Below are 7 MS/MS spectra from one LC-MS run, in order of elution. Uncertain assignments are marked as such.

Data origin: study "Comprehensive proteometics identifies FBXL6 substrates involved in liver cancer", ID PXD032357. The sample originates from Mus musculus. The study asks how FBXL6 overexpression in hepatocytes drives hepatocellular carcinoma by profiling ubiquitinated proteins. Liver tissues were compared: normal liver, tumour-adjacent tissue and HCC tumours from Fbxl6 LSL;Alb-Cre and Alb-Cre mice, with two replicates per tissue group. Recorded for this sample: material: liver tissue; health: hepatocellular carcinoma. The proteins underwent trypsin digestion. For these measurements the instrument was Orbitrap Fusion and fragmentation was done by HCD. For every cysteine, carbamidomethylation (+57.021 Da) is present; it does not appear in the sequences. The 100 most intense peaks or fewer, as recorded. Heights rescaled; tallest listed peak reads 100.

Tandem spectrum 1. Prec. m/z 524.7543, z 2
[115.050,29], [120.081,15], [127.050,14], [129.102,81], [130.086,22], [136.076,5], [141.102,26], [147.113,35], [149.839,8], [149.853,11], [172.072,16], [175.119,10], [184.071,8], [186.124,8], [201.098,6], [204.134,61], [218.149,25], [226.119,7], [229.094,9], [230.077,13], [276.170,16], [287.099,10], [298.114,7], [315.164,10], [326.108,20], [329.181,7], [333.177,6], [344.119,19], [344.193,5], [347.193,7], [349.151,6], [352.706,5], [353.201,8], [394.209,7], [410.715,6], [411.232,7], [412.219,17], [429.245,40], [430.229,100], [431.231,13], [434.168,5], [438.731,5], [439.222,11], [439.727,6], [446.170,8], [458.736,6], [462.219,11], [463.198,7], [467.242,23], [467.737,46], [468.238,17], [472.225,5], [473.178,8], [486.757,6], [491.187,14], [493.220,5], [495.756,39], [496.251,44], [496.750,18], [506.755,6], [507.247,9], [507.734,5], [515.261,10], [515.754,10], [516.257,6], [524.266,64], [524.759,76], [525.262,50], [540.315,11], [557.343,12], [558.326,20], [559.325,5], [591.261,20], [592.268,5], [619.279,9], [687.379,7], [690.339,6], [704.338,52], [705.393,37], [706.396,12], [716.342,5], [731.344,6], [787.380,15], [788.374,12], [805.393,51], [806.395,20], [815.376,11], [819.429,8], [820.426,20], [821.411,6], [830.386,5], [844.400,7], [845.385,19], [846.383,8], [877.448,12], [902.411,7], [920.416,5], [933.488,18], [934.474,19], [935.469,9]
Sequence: GGGGDFKPQ[Deamidated]GK
Confidence: 98%
Intensity explained: 59%
Fragment annotation: b2 (115.050), F immonium (120.081), y1-H2O (129.102), y1-NH3 (130.086), y1 (147.113), b3 (172.072), y2-H2O (186.124), a4 (201.098), y2 (204.134), b4 (229.094), int(GGD) (230.077), int(FK) (276.170), int(GGGD) (287.099), b5-H2O (326.108), y3 (333.177), b5 (344.119), y6++ (353.201), y7++ (410.715), y4-H2O (412.219), y4 (430.229), y4 iso1 (431.231), y8++ (439.222), y8++ iso1 (439.727), y9-H2O++ (458.736), a6 (463.198), y9++ (467.737), y9++ iso1 (468.238), b6-H2O (473.178), b6 (491.187), y10++ (496.251), y10++ iso1 (496.750), precursor-H2O++ (515.754), precursor-H2O++ iso1 (516.257), precursor++ (524.759), precursor++ iso1 (525.262), y5 (558.326), y5 iso1 (559.325), b7 (619.279), y6 (705.393), y6 iso1 (706.396), b8 (716.342), y7 (820.426), b9 (845.385), b9 iso1 (846.383), y8 (877.448), b10 (902.411), y9 (934.474), y9 iso1 (935.469)

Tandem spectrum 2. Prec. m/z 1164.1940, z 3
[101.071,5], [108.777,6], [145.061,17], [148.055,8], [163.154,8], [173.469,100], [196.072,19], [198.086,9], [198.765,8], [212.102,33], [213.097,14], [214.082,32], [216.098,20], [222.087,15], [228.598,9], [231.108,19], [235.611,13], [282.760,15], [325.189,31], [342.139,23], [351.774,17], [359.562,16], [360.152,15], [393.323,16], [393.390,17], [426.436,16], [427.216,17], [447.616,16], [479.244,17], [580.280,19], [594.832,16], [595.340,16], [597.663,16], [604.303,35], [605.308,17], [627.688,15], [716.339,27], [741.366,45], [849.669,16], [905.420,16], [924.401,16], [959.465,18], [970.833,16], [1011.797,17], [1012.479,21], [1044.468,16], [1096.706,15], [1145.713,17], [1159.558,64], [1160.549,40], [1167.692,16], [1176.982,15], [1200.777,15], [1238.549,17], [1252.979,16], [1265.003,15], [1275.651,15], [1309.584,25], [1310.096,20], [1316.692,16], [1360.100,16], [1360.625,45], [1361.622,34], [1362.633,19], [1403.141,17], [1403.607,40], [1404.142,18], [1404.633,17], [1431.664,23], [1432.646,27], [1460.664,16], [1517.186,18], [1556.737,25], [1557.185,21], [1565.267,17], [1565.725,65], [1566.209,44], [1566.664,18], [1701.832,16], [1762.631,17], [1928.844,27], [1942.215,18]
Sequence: GSSQPNLSTSYSEQ[Deamidated]EYGK[GG]AGGSPASYHGSTSPR picked at isotope +1
Confidence: 80%
Alternatives: GSSQPNLSTSYSEQEYGK[GG]AGGSPASYHGSTSPR picked at isotope +2 10%
Deamidation and a 13C precursor both add about 1 Da.
Fragment annotation, taking the likeliest candidate: Q immonium (101.071), b2 (145.061), b3-H2O (214.082), int(PNL) (325.189), b4-H2O (342.139), b4 (360.152), y11++ (580.280), y6 (604.303), y6 iso1 (605.308), y15++ (716.339), y7 (741.366), y11 (1159.558), y24++ (1309.584), y24++ iso1 (1310.096), y25++ (1360.100), y14 (1360.625), y14 iso1 (1361.622), y14 iso2 (1362.633), y26++ (1403.607), y15 (1431.664), y28++ (1517.186), b30-H2O++ (1557.185), y29++ (1565.725)

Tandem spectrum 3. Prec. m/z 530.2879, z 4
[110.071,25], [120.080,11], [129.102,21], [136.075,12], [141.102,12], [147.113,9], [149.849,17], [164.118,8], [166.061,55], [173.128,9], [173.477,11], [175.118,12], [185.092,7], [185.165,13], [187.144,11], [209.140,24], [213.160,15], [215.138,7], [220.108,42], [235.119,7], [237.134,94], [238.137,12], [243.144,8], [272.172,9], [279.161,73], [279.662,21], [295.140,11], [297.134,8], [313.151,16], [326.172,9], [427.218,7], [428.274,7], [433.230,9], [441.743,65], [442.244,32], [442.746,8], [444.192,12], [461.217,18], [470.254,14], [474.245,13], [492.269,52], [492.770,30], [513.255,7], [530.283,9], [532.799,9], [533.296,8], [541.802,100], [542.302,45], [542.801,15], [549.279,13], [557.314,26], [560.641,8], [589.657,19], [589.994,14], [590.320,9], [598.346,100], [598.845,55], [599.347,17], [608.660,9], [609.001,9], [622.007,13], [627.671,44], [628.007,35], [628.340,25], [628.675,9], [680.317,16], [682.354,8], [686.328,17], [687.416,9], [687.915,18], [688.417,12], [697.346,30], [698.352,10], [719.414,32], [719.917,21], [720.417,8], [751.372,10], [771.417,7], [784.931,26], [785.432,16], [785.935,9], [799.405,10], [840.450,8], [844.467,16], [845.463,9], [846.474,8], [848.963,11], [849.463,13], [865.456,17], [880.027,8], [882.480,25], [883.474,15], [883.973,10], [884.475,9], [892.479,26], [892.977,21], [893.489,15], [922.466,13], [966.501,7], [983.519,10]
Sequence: VHPSQMK[GG]IVTPLDERPR picked at isotope +1
Confidence: 99%
Intensity explained: 70%
Fragment annotation: H immonium (110.071), y1 (175.118), int(PS) (185.092), int(IV-CO) (185.165), a2 (209.140), int(IV) (213.160), int(HP) (235.119), b2 (237.134), b2 iso1 (238.137), y2 (272.172), y4++ (279.161), y4++ iso1 (279.662), int(PSQ-H2O) (295.140), int(PSQ) (313.151), int(PLD) (326.172), int(TPLD) (427.218), y3 (428.274), y7-NH3++ (433.230), y7++ (441.743), y7++ iso1 (442.244), y7++ iso2 (442.746), int(PSQM) (444.192), y8++ (492.269), y8++ iso1 (492.770), y9-H2O++ (532.799), y9-H2O++ iso1 (533.296), y9++ (541.802), y9++ iso1 (542.302), y9++ iso2 (542.801), b5 (549.279), y4 (557.314), y10++ (598.346), y10++ iso1 (598.845), y10++ iso2 (599.347), y15+++ (627.671), y15+++ iso1 (628.007), y15+++ iso2 (628.340), y15+++ iso3 (628.675), b6 (680.317), int(PSQMK[GG]) (686.328), y11++ (719.414), y11++ iso1 (719.917), y11++ iso2 (720.417), y12++ (784.931), y12++ iso1 (785.432), y12++ iso2 (785.935), y13-NH3++ (840.450), y13++ (848.963), y13++ iso1 (849.463), y7-NH3 (865.456), y7 (882.480), y14++ (892.479), y14++ iso1 (892.977), b7 (922.466), y8-NH3 (966.501), y8 (983.519)

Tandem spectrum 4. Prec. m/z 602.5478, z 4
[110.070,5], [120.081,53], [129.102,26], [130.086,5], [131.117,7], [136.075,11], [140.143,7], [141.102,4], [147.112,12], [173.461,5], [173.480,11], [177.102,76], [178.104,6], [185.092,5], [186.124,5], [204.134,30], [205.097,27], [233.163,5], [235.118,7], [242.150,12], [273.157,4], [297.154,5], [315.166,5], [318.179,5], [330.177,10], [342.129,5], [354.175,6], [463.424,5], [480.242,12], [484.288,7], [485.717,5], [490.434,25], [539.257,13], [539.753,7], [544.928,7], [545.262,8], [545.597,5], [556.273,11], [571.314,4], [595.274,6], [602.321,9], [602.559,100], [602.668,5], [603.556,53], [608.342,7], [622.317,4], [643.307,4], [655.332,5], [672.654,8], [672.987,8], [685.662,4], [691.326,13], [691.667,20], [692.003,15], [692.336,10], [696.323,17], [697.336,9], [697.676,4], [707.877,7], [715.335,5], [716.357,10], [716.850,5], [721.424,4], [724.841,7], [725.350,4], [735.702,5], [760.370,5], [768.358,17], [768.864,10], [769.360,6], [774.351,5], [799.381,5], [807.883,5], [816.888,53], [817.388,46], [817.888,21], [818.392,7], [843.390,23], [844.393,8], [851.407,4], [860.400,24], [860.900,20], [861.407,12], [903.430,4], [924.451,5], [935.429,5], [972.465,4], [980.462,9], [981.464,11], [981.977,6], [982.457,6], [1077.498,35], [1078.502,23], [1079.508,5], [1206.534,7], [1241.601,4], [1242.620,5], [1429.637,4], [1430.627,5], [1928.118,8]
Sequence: GFLQK[GG]SPSK[GG]EPHFTDFEGK
Confidence: 90%
Intensity explained: 61%
Fragment annotation: H immonium (110.070), F immonium (120.081), y1-H2O (129.102), y1-NH3 (130.086), y1 (147.112), a2 (177.102), a2 iso1 (178.104), int(SP) (185.092), y2-H2O (186.124), y2 (204.134), b2 (205.097), int(PH) (235.118), int(LQ) (242.150), y3-H2O (315.166), b3 (318.179), int(K[GG]S) (330.177), y4 (480.242), int(LQK[GG]) (484.288), y9++ (539.257), y13+++ (544.928), y13+++ iso1 (545.262), y13+++ iso2 (545.597), int(PSK[GG]E) (556.273), y5 (595.274), b15+++ (643.307), y6 (696.323), y16+++ (697.336), y16+++ iso1 (697.676), y11++ (724.841), y12++ (768.358), y12++ iso1 (768.864), y12++ iso2 (769.360), y13-H2O++ (807.883), y13++ (816.888), y13++ iso1 (817.388), y13++ iso2 (817.888), y13++ iso3 (818.392), y7 (843.390), y7 iso1 (844.393), y14-H2O++ (851.407), y14++ (860.400), y14++ iso1 (860.900), y14++ iso2 (861.407), y15-H2O++ (972.465), y8 (980.462), y15++ (981.464), y9 (1077.498), y9 iso1 (1078.502), y9 iso2 (1079.508), y10 (1206.534)

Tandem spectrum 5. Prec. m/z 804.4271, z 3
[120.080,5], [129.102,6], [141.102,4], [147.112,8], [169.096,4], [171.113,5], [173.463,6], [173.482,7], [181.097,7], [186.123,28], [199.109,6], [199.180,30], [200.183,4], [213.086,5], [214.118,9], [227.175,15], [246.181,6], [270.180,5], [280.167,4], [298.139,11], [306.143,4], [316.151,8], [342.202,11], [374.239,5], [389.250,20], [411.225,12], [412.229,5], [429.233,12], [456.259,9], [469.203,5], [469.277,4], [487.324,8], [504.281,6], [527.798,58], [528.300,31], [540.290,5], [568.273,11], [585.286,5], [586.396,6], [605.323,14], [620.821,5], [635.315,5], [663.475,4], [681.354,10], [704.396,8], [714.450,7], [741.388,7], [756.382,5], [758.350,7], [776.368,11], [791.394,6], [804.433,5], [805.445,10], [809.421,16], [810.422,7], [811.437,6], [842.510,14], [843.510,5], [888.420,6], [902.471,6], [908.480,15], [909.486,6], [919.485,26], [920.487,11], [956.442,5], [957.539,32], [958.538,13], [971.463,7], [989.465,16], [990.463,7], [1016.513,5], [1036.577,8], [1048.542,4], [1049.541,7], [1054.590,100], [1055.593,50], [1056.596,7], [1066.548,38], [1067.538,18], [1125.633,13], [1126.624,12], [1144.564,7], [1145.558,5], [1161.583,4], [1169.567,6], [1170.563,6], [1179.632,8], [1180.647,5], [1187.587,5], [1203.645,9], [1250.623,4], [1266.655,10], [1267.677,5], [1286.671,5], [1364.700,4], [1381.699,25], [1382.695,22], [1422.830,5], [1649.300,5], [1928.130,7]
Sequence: NVK[GG]DGLM[Oxidation]TPTVAPN[Deamidated]GAQVLQVK
Confidence: 90%
Intensity explained: 47%
Fragment annotation: y1-H2O (129.102), y1 (147.112), a2 (186.123), b2 (214.118), y2 (246.181), b5-NH3++ (306.143), y3 (374.239), b3 (456.259), int(PN[Deamidated]GAQ) (469.203), int(QVLQ) (469.277), y4 (487.324), y10++ (527.798), y10++ iso1 (528.300), int(PN[Deamidated]GAQV) (568.273), b10-H2O++ (585.286), y5 (586.396), b11-NH3++ (635.315), y6 (714.450), b6 (741.388), b14-H2O++ (776.368), y8 (842.510), y8 iso1 (843.510), b7 (888.420), y9 (957.539), y9 iso1 (958.538), b8-H2O (971.463), b8 (989.465), b8 iso1 (990.463), y10 (1054.590), y10 iso1 (1055.593), y10 iso2 (1056.596), y11 (1125.633), b10-H2O (1169.567), b10-NH3 (1170.563), b10 (1187.587)

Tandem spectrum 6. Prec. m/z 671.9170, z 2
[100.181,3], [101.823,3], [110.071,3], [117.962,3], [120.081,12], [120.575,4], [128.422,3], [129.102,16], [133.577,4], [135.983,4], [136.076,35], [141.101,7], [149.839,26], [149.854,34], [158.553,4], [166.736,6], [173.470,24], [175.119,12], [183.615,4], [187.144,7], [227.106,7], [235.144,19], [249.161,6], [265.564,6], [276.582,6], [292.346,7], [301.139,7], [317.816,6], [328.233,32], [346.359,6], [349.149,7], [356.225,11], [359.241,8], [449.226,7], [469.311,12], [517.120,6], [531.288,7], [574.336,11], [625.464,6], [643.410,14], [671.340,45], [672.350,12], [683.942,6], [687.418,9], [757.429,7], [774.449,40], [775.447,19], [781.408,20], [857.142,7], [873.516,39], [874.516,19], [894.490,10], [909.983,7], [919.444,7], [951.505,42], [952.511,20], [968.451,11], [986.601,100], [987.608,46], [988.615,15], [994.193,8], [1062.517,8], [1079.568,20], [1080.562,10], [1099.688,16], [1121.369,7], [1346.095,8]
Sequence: K[GG]ILVSLLQASR picked at isotope +1
Confidence: 99%
Intensity explained: 40%
Fragment annotation: y1 (175.119), a2 (328.233), b2 (356.225), b3 (469.311), y5 (574.336), y6 (687.418), y7-NH3 (757.429), y7 (774.449), y7 iso1 (775.447), y8 (873.516), y8 iso1 (874.516), y9 (986.601), y9 iso1 (987.608), y9 iso2 (988.615), y10 (1099.688)

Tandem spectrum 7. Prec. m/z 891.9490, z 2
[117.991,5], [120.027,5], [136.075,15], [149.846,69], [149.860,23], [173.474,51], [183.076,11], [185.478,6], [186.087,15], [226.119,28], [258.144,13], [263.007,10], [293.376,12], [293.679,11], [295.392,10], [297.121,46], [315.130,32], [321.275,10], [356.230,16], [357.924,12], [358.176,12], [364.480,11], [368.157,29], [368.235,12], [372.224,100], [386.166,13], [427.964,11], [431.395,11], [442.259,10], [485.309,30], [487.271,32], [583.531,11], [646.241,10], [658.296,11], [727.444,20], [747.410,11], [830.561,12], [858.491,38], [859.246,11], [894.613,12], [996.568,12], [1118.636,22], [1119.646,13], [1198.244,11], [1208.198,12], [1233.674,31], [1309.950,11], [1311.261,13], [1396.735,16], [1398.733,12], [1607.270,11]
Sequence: EANAYDFIMK[GG]LPQK picked at isotope +1
Confidence: 99%
Intensity explained: 55%
Fragment annotation: Y immonium (136.075), b2-H2O (183.076), int(AN) (186.087), int(PQ) (226.119), y2-NH3 (258.144), b3-H2O (297.121), b3 (315.130), int(K[GG]L) (356.230), b4-H2O (368.157), y3 (372.224), b4 (386.166), y4 (485.309), int(IMK[GG]) (487.271), b6-H2O (646.241), y5 (727.444), y6 (858.491), y8 (1118.636), y8 iso1 (1119.646), y9 (1233.674), y10 (1396.735)